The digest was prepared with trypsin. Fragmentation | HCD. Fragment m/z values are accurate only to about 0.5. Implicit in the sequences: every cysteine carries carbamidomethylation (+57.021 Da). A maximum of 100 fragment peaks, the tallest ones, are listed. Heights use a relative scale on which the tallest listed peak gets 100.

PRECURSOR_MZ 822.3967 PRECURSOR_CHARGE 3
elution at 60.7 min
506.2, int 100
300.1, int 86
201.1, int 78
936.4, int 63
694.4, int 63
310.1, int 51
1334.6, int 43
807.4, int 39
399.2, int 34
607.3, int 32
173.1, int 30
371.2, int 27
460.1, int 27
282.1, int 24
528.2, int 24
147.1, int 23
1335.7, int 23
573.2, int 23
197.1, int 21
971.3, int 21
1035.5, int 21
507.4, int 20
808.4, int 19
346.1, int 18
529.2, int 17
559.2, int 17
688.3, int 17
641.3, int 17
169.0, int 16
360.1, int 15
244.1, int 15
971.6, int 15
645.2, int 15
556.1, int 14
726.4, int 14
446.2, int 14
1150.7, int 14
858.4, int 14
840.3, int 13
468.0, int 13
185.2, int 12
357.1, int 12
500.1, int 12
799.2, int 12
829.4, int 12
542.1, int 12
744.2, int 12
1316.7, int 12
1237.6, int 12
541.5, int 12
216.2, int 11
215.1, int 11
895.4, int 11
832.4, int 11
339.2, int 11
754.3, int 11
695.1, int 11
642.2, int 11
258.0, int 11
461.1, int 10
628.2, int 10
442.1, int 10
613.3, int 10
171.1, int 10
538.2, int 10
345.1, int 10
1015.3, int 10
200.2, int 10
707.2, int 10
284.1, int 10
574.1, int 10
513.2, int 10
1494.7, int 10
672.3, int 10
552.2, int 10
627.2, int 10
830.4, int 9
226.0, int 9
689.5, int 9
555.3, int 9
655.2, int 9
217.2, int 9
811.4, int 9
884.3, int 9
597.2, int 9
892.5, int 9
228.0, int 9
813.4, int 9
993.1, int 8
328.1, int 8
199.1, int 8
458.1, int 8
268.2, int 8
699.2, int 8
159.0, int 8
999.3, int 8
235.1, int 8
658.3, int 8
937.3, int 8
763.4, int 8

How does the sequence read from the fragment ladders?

The 3+ precursor at m/z 822.3967 corresponds to a neutral mass of 2464.168 Da.

y ladder (C-terminus first), start = water + proton (19.018):
y1 147.1: +128.1 = K/Q
y2 310.1: +163.0 = Y
y4 506.2: +196.1 = a gap, perhaps P + V
y5 607.3: +101.1 = T
y6 694.4: +87.1 = S
y7 807.4: +113.0 = L/I
y8 936.4: +129.0 = E
y9 1035.5: +99.1 = V
y10 1150.7: +115.2 = D
y11 1237.6: +86.9 = S
y12 1334.6: +97.0 = P
y13 1494.7: +160.1 = C(+57.02)
How far from the last y ion to MH+? 970.5 = an unresolved gap

The b series goes from the N-terminus, and its starting value is a proton (1.007):
b2 201.1: +200.1 = a gap, perhaps A + E, or L/I + S, or T + V
b3 300.1: +99.0 = V
b4 399.2: +99.1 = V
b ion 744.2: +345.0 = an unresolved gap
b ion 858.4: +114.2 = N

The complement of y 1494.7 lies 113.1 from b 858.4: L/I

From these steps alone: {200.1}VV{345.0}NLCPSDVELST{196.1}Y(K/Q). I and L are not distinguished.

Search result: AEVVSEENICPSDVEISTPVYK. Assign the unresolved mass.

AE weighs 200.080, for the gap of 200.1.
SEE weighs 345.117, for the gap of 345.0.
PV weighs 196.121, for the gap of 196.1.
Total: 2464.168 Da calculated, 2464.168 Da from the precursor.

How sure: secure
Identified fragments:
mz,ion
147.1,y1
173.1,a2
201.1,b2
282.1,b3-H2O
300.1,b3
310.1,y2
371.2,a4
399.2,b4
506.2,y4
507.4,y4 M+1
597.2,b6-H2O
607.3,y5
658.3,b12²⁺
694.4,y6
744.2,b7
807.4,y7
808.4,y7 M+1
840.3,b8-H2O
858.4,b8
936.4,y8
937.3,y8 M+1
1035.5,y9
1150.7,y10
1237.6,y11
1334.6,y12
1335.7,y12 M+1
1494.7,y13